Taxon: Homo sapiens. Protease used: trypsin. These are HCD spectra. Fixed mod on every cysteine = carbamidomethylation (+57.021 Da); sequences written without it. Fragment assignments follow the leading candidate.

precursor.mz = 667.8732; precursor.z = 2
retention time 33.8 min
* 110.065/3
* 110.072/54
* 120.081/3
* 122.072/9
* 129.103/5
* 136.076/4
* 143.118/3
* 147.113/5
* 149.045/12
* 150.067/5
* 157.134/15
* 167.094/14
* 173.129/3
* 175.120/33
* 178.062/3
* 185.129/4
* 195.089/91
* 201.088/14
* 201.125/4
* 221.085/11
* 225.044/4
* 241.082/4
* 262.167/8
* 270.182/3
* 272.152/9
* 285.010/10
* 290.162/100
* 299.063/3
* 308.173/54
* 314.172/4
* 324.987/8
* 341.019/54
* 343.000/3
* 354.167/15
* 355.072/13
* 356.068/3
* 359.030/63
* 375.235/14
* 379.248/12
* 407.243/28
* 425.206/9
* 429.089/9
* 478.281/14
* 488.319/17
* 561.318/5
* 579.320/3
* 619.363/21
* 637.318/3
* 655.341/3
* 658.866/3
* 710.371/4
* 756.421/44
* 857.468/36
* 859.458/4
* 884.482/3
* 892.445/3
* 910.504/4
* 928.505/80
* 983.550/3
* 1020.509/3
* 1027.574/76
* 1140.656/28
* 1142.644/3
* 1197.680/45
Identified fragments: y1 (175.120); y3 (375.235); y4 (488.319); y5 (619.363); y6 (756.421); y7 (857.468); y8 (928.505); y9 (1027.574); y10 (1140.656); y11 (1197.680); b2 (195.089); b3 (308.173); b4 (407.243); b5 (478.281); b6 (579.320); b6^2 (290.162); y8-H2O (910.504); b6-H2O (561.318); a2 (167.094); a4 (379.248); precursor-H2O^2 (658.866); internal TV-CO (173.129); internal TV (201.125); internal GLV (270.182); immonium H (110.072)
Hits: {"HGLVATHMLTVR": "99%"}
Modifications: none
Formula: C58H99N19O15S
Monoisotopic mass: 1333.7289 Da
Cleavages seen: 10 of 11
Order not fixed by the main ion series: T10-V11